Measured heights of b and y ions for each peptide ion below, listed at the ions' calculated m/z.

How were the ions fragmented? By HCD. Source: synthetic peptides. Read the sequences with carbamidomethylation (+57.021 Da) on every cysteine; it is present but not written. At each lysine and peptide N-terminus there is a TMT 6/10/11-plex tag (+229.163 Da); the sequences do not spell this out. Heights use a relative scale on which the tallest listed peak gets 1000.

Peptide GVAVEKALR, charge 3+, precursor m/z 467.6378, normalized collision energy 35
175.119 | 1000 <y1>
287.192 | 80 <b1>
288.203 | 40 <y2>
358.753 | 350 <y4²⁺>
386.260 | 150 <b2>
423.274 | 30 <y5²⁺>
457.297 | 360 <b3>
472.808 | 60 <y6²⁺>
508.327 | 150 <y7²⁺>
521.837 | 560 <b6²⁺>
556.366 | 160 <b4>
557.355 | 820 <b7²⁺>
557.861 | 440 <y8²⁺>
613.897 | 500 <b8²⁺>
685.408 | 90 <b5>
716.498 | 10 <y4>
845.541 | 10 <y5>
944.609 | 10 <y6>
1015.646 | 30 <y7>

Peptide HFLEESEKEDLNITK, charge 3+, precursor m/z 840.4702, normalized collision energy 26
367.229 | 250 <b1>
376.276 | 240 <y1>
477.323 | 180 <y2>
514.298 | 130 <b2>
590.407 | 80 <y3>
627.382 | 50 <b3>
704.450 | 150 <y4>
709.935 | 140 <y8²⁺>
729.903 | 180 <b8²⁺>
756.424 | 80 <b4>
794.425 | 120 <b9²⁺>
817.534 | 400 <y5>
817.972 | 1000 <y10²⁺>
851.938 | 910 <b10²⁺>
882.493 | 230 <y11²⁺>
885.467 | 100 <b5>
908.480 | 180 <b11²⁺>
932.561 | 70 <y6>
947.014 | 70 <y12²⁺>
965.502 | 210 <b12²⁺>
1003.557 | 220 <y13²⁺>
1022.044 | 180 <b13²⁺>
1072.567 | 130 <b14²⁺>
1077.091 | 480 <y14²⁺>

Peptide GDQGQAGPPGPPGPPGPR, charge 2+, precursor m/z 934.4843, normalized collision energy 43
175.119 | 80 <y1>
272.172 | 40 <y2>
287.192 | 80 <b1>
402.219 | 1000 <b2>
426.246 | 100 <y4>
523.299 | 210 <y5>
530.277 | 300 <b3>
580.320 | 60 <y6>
587.299 | 160 <b4>
677.373 | 130 <y7>
715.357 | 370 <b5>
774.426 | 250 <y8>
786.394 | 250 <b6>
831.447 | 100 <y9>
843.416 | 450 <b7>
928.500 | 230 <y10>
940.469 | 70 <b8>
1025.553 | 250 <y11>
1082.574 | 240 <y12>
1094.543 | 130 <b10>
1153.611 | 150 <y13>
1338.691 | 140 <y15>
1466.750 | 200 <y16>